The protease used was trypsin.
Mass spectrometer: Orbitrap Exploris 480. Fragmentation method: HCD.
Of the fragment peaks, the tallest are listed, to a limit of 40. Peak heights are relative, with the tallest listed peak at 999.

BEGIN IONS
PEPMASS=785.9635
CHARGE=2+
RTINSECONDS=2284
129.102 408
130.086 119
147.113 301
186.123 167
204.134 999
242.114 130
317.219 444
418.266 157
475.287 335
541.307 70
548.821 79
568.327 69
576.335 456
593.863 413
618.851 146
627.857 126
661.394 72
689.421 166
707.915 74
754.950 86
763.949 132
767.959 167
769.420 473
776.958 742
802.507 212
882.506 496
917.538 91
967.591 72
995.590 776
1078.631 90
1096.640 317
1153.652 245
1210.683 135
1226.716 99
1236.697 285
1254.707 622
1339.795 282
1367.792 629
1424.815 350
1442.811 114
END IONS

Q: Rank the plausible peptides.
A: GVLDRIDIITGTLGK
Certainty: high, 99%
Competing matches: none close

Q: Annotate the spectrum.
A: 129.102 [a2+], 130.086 [y1-NH3+], 147.113 [y1+], 186.123 [y2-H2O+], 204.134 [y2+], 317.219 [y3+], 418.266 [y4+], 475.287 [y5+], 541.307 [b5+], 548.821 [b10++], 568.327 [b11-H2O++], 576.335 [y6+], 593.863 [y11++], 618.851 [b12-H2O++], 627.857 [b12++], 689.421 [y7+], 707.915 [y13++], 769.420 [b7+], 776.958 [prec-H2O++], 802.507 [y8+], 882.506 [b8+], 917.538 [y9+], 967.591 [a9+], 995.590 [b9+], 1078.631 [b10-H2O+], 1096.640 [b10+], 1153.652 [b11+], 1226.716 [a12+], 1236.697 [b12-H2O+], 1254.707 [b12+], 1339.795 [a13+], 1367.792 [b13+], 1424.815 [b14+]

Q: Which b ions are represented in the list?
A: b5, b7, b8, b9, b10, b11, b12, b13 and b14.

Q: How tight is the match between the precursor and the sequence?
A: The calculated m/z comes out at 785.9618, for an error of +2.2 ppm.

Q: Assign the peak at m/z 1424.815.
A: Ion: b14+. m/z: 1424.815. Corresponds to the first 14 residues (GVLDRIDIITGTLG), charge 1+.